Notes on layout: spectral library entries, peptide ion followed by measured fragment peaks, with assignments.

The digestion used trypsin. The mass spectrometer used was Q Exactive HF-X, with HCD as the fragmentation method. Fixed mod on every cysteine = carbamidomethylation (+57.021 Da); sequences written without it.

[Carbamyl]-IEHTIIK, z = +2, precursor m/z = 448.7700
(101.073,0.04)
(104.054,0.04)
(110.073,0.12) imm. H
(120.083,0.80)
(129.104,0.89) a(1)
(130.088,0.31) y(1)-NH3
(136.077,0.10)
(147.115,0.57) y(1)
(157.099,0.17) b(1)
(185.167,0.06)
(187.147,0.05)
(197.131,0.13)
(199.183,0.10)
(213.162,0.06)
(215.142,0.12)
(219.152,0.74)
(226.158,0.10)
(227.105,0.03)
(229.121,0.06)
(237.126,0.05)
(243.137,0.07)
(244.169,1.00)
(246.184,0.04)
(247.147,0.33)
(251.107,0.05)
(260.200,0.12) y(2)
(267.112,0.04)
(306.201,0.10) y(5)^2
(328.191,0.11)
(350.145,0.05)
(357.180,0.04)
(359.196,0.05)
(360.234,0.08)
(361.718,0.06) y(6)-H2O^2
(368.160,0.04) int(EHT)
(370.724,0.04) y(6)^2
(373.286,0.04) y(3)
(423.204,0.04) b(3)
(427.267,0.24)
(440.257,0.12) p-NH3^2
(458.268,0.06)
(463.238,0.06)
(465.287,0.04) int(HTII)
(474.334,0.07) y(4)
(481.247,0.06) int(EHTI)
(506.244,0.07) b(4)-H2O
(524.252,0.10) b(4)
(539.247,0.06)
(571.352,0.53)
(576.323,0.05)
(585.329,0.08)
(594.327,0.05)
(602.367,0.09)
(611.396,0.21) y(5)
(619.329,0.14) b(5)-H2O
(620.323,0.04)
(637.338,0.09) b(5)
(668.342,0.04)
(669.340,0.06)
(670.430,0.08)
(722.430,0.06) y(6)-H2O
(740.440,0.22) y(6)
(750.428,0.04) b(6)
(782.428,0.04)
Posterior probability: 85%

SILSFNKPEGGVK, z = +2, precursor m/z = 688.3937
(101.073,0.04)
(120.082,0.09) imm. F
(129.104,0.18) y(1)-H2O
(130.088,0.11) y(1)-NH3
(136.078,0.15)
(147.115,0.27) y(1)
(173.131,1.00) a(2)
(175.121,0.04)
(185.131,0.03)
(186.126,0.05)
(201.126,0.79) b(2)
(214.122,0.03) int(GGV)
(216.100,0.05)
(226.122,0.03)
(235.148,0.03)
(243.149,0.04) int(NK)
(249.163,0.17)
(260.201,0.04)
(277.158,0.11)
(308.110,0.05)
(314.212,0.15) b(3)
(360.229,0.11) y(4)
(372.172,0.03)
(383.236,0.07) b(4)-H2O
(401.245,0.06) b(4)
(417.221,0.03)
(421.739,0.04)
(470.342,0.03)
(485.258,0.03)
(488.274,0.07) y(9)^2
(530.306,0.03) b(5)-H2O
(531.790,0.29) y(10)^2
(568.321,0.04) y(6)-H2O
(579.332,0.07) y(11)-H2O^2
(579.824,0.05) y(11)-NH3^2
(586.327,0.39) y(6)
(587.339,0.09)
(587.851,0.16)
(588.334,0.51) y(11)^2
(633.348,0.03)
(644.868,0.04)
(670.393,0.04)
(671.354,0.03)
(679.392,0.09) p-H2O^2
(682.363,0.03)
(714.424,0.09) y(7)
(746.408,0.05)
(787.408,0.03)
(812.538,0.04)
(828.468,0.18) y(8)
(913.434,0.03)
(914.409,0.04)
(959.588,0.05)
(975.540,0.18) y(9)
(984.460,0.05)
(985.459,0.06)
(1045.552,0.04) y(10)-NH3
(1062.571,0.41) y(10)
(1073.645,0.05)
(1097.555,0.03)
(1098.549,0.06)
(1157.667,0.05)
(1174.696,0.13)
(1175.668,0.26) y(11)
Posterior probability: 99%

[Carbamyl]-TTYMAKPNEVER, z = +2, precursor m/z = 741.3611
(129.104,0.23)
(130.088,0.05)
(136.078,0.41) imm. Y
(147.115,0.11)
(169.099,0.07)
(175.122,0.13) y(1)
(200.142,0.09) int(AK)
(201.126,0.07)
(210.089,0.06)
(216.938,0.05)
(228.101,0.29) b(2)-H2O
(240.137,0.12)
(241.084,0.05)
(246.112,0.10) b(2)
(249.162,0.06)
(258.149,0.06)
(261.090,0.05)
(262.089,0.06)
(265.121,0.05) int(TY)
(276.158,0.06)
(277.158,0.09)
(278.118,0.14)
(294.153,0.07)
(300.946,0.07)
(342.134,0.35)
(348.159,0.05)
(360.145,0.08)
(363.171,0.05)
(366.164,0.06)
(381.181,0.10) a(3)
(391.166,0.27) b(3)-H2O
(409.178,0.48) b(3)
(413.172,0.23)
(423.234,0.08)
(424.230,0.05)
(425.155,0.14)
(431.182,0.07)
(436.245,0.07) y(7)^2
(444.252,0.10)
(471.757,0.06) y(8)^2
(537.280,0.13) y(9)^2
(540.217,0.19) b(4)
(546.305,0.05)
(552.236,0.06)
(611.256,0.05) b(5)
(612.345,0.10)
(618.814,0.18) y(10)^2
(669.339,0.16) y(11)^2
(699.380,0.50)
(719.863,0.46)
(732.857,0.17) p-NH3^2
(743.377,1.00) y(6)
(827.364,0.06)
(851.473,0.18)
(871.476,0.34) y(7)
(893.411,0.05)
(942.512,0.45) y(8)
(956.419,0.07)
(957.417,0.13)
(1056.493,0.10)
(1073.554,0.30) y(9)
(1090.600,0.15)
(1091.604,0.19)
(1236.615,0.07) y(10)
Posterior probability: 85%

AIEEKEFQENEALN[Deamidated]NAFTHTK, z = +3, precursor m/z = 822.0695
(102.057,0.12) imm. E
(120.082,0.30) imm. F
(129.104,0.25) y(1)-H2O
(136.077,0.10)
(147.115,0.13) y(1)
(157.136,0.88) a(2)
(165.105,0.13)
(175.121,0.11)
(185.131,0.49) b(2)
(199.183,0.15)
(205.103,0.12)
(227.179,0.11)
(244.095,0.16) int(EN)
(248.163,0.10) y(2)
(258.112,0.09) int(QE)
(258.147,0.08) int(EK)
(259.111,0.08)
(276.136,0.25) int(FQ)
(300.947,0.15)
(314.176,0.11) b(3)
(385.226,0.14) y(3)
(405.181,0.08) int(EFQ)
(409.716,0.08) y(7)^2
(467.229,0.10) y(8)^2
(486.274,0.15) y(4)
(519.295,0.08)
(523.771,0.12) y(9)^2
(589.323,0.08)
(590.335,0.13)
(609.793,0.08) b(10)^2
(633.341,0.14) y(5)
(650.367,0.09)
(661.372,0.14)
(664.331,0.12)
(665.315,0.08) b(11)-H2O^2
(665.805,0.09) b(11)-NH3^2
(674.316,0.37) b(11)^2
(700.363,0.09) b(6)
(704.388,0.16) y(6)
(770.448,0.12)
(771.458,0.17)
(772.445,0.07)
(808.441,0.08)
(812.445,0.28)
(818.422,0.22) y(7)
(847.425,0.11) b(7)
(870.969,0.32)
(915.448,0.09) y(8)-H2O
(916.429,0.12) b(16)^2
(923.477,0.12)
(933.454,1.00) y(8)
(942.947,0.09)
(975.498,0.15) b(8)
(984.061,0.30)
(1034.460,0.07)
(1046.542,0.54) y(9)
(1052.516,0.31)
(1104.536,0.13) b(9)
(1105.525,0.09)
(1117.578,0.22) y(10)
(1132.015,0.09) y(19)-NH3^2
(1140.527,0.12) y(19)^2
(1163.509,0.10)
(1401.625,0.07) b(12)-NH3
Posterior probability: 98%

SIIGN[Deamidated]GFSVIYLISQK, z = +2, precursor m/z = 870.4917
(113.061,0.07)
(120.083,0.30) imm. F
(129.104,0.07) y(1)-H2O
(131.073,0.07)
(133.088,1.00)
(147.115,0.21) y(1)
(155.071,0.06)
(157.136,0.55)
(171.115,0.06)
(173.131,0.85) a(2)
(175.099,0.07)
(177.115,0.34)
(185.131,0.38)
(200.142,0.27)
(201.126,0.90) b(2)
(228.137,0.25)
(260.200,0.17)
(275.174,0.06) y(2)
(283.178,0.07)
(296.201,0.07) b(3)-H2O
(299.175,0.68)
(300.929,0.34)
(314.212,0.10) b(3)
(327.206,0.06)
(357.182,0.16)
(362.208,0.44) y(3)
(371.234,0.09) b(4)
(375.224,0.11)
(377.149,0.07) int(GN[Deamidated]GF)
(384.267,0.16)
(412.260,0.14)
(446.266,0.21)
(475.292,0.23) y(4)
(498.272,0.13)
(559.351,0.17)
(588.380,0.21) y(5)
(672.439,0.16)
(676.345,0.10)
(713.374,0.09)
(713.891,0.10) y(13)^2
(751.446,0.37) y(6)
(770.445,0.06)
(783.457,0.10)
(800.501,0.27)
(864.532,0.36) y(7)
(915.437,0.16)
(929.542,0.72)
(963.607,0.16) y(8)
(1014.512,0.10)
(1042.633,0.24)
(1043.618,0.10)
(1050.633,0.31) y(9)
(1065.577,0.07)
(1115.560,0.27)
(1139.627,0.07)
(1156.678,0.26)
(1157.668,0.13)
(1197.688,0.13)
(1271.646,0.19)
(1340.793,0.24)
(1369.758,0.17) y(12)
(1370.740,0.09)
(1426.780,0.49) y(13)
(1539.862,0.14) y(14)
Posterior probability: 98%

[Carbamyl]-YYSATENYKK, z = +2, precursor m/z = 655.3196
(102.057,0.06) imm. E
(110.073,0.08)
(120.082,0.18)
(129.104,0.60) y(1)-H2O
(130.088,0.21) y(1)-NH3
(136.078,0.72) imm. Y
(147.115,0.37) y(1)
(175.121,0.79)
(179.084,0.37) a(1)
(201.126,0.10)
(207.079,0.29) b(1)
(223.110,0.06)
(229.121,0.09)
(231.117,0.16)
(235.111,0.13)
(240.137,0.06)
(244.095,0.05)
(246.183,0.09)
(249.127,0.31)
(259.111,0.06)
(273.122,0.08)
(276.174,0.08)
(284.165,0.10)
(299.143,0.19)
(300.938,0.11)
(319.115,0.14)
(327.138,0.07)
(333.217,0.06)
(347.110,0.07)
(370.144,0.09) b(2)
(404.166,0.16)
(412.259,0.07)
(413.216,0.10)
(430.153,0.05)
(430.272,0.50)
(439.167,0.05) b(3)-H2O
(458.143,0.07)
(476.154,0.07)
(517.262,0.10)
(539.252,0.05)
(552.781,0.05)
(558.370,0.14)
(559.261,0.05)
(590.797,0.17)
(605.212,0.07)
(617.310,0.12)
(633.808,0.08)
(637.304,0.19)
(638.264,0.24)
(646.314,1.00) p-H2O^2
(675.340,0.06)
(687.416,0.12)
(730.394,0.07)
(734.255,0.10)
(782.415,0.15) y(6)
(804.386,0.11)
(805.389,0.19)
(853.451,0.16) y(7)
(877.405,0.12)
(878.396,0.06)
(940.487,0.40) y(8)
(1033.518,0.21)
(1103.554,0.17) y(9)
(1145.510,0.06) b(9)-H2O
Posterior probability: 85%